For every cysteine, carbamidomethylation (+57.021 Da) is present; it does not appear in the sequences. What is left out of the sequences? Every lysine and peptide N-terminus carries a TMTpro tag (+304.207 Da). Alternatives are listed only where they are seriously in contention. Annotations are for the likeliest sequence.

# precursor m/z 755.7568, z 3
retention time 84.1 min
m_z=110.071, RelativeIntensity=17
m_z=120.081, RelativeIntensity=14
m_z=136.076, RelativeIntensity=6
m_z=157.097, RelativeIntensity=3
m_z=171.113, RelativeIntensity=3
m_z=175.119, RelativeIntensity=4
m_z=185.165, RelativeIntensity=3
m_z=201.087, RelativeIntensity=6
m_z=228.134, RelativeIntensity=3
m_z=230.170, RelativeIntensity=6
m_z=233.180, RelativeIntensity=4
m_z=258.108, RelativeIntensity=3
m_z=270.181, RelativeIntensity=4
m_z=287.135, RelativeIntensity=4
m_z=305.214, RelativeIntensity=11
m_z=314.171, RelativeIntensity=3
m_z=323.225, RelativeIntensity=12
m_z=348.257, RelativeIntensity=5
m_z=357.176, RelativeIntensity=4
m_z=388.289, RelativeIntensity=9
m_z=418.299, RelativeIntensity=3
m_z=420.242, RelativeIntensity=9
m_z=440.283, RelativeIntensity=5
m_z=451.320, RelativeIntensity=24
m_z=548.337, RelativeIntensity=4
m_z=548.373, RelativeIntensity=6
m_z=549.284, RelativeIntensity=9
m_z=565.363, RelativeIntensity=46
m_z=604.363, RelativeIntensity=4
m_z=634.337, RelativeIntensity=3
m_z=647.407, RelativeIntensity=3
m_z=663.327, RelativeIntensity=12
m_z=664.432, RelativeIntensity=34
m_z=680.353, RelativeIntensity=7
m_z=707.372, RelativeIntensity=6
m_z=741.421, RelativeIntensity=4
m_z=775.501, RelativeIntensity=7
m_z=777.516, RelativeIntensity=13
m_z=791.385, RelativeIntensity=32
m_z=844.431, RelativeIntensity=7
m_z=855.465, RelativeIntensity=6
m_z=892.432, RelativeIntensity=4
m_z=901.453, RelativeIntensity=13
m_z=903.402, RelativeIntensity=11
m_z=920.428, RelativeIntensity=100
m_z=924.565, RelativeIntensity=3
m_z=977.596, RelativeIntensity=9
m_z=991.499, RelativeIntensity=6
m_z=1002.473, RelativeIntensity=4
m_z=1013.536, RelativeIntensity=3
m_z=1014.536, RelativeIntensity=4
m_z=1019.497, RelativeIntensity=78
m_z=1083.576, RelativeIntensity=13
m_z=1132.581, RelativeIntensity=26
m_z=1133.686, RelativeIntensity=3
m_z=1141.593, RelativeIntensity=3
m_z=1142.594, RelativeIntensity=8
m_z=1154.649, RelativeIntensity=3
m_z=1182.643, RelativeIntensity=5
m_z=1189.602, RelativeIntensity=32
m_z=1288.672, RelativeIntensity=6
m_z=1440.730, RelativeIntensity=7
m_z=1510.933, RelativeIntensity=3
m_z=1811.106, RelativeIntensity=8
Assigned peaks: 451.320 is y1 | 565.363 is y2 | 664.432 is y3 | 777.516 is y4 | 977.596 is y6 | 1133.686 is y8 | 420.242 is b1 | 549.284 is b2 | 663.327 is b3 | 791.385 is b4 | 920.428 is b5 | 1019.497 is b6 | 1132.581 is b7 | 1189.602 is b8 | 1288.672 is b9 | 548.337 is y2-NH3 | 647.407 is y3-NH3 | 903.402 is b5-NH3 | 1002.473 is b6-NH3 | 892.432 is a5 | 991.499 is a6 | 157.097 is internal GV | 171.113 is internal IG | 201.087 is internal AE | 228.134 is internal GVA | 258.108 is internal QE | 270.181 is internal VIG | 314.171 is internal AEL | 357.176 is internal QEV | 305.214 is cleaved tag
Top hit: N(deam)ENQEVIGVAELVNK (prob. 0.99)
PTMs: deamidation on N1 | Formula: C86[13C]14H167N21[15N]4O33 | Monoisotopic mass: 2264.2509 Da | Share of listed intensity explained: 70% | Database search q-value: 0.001 | Protein match: cGMP-dependent 3',5'-cyclic phosphodiesterase (Pde2a, Q01062) | Observed mass: 2264.249 Da

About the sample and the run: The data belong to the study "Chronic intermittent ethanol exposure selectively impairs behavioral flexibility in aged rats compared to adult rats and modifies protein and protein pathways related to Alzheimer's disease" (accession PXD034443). The material is from Rattus norvegicus. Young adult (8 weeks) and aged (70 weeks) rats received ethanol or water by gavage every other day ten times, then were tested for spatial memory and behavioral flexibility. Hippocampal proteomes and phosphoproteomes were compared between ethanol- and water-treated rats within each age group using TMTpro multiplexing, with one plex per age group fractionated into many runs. Digestion of the proteins employed trypsin. Data were collected on Q Exactive HF.